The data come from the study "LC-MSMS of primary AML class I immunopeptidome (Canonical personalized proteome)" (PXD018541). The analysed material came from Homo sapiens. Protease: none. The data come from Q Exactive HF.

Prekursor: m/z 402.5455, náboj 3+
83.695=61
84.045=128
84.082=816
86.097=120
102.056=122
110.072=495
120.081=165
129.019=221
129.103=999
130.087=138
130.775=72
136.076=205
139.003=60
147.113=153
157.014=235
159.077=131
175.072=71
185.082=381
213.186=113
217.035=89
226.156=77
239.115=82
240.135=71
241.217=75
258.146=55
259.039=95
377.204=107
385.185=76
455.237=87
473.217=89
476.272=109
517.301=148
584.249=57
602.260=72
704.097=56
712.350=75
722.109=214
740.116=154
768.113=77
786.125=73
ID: HTYAEKVTEK
Match probability: 0.99
Other contenders: none
Mods: none
Mass error: +4.9 ppm
Bond coverage: 6 of 9
Protein's organism: Homo sapiens
Precursor neutral mass: 1204.615 Da
Order taken from the database: H1-T2, Y3-A4, T8-E9
Peaks accounted for: 84.045 E-H2O immonium | 84.082 K-NH3 immonium | 102.056 E immonium | 110.072 H immonium | 129.103 y1-H2O | 130.087 y1-NH3 | 136.076 Y immonium | 147.113 y1 | 239.115 b2 | 258.146 y2-H2O | 377.204 y3 | 473.217 b4 | 476.272 y4 | 584.249 b5-H2O | 602.260 b5 | 712.350 b6-H2O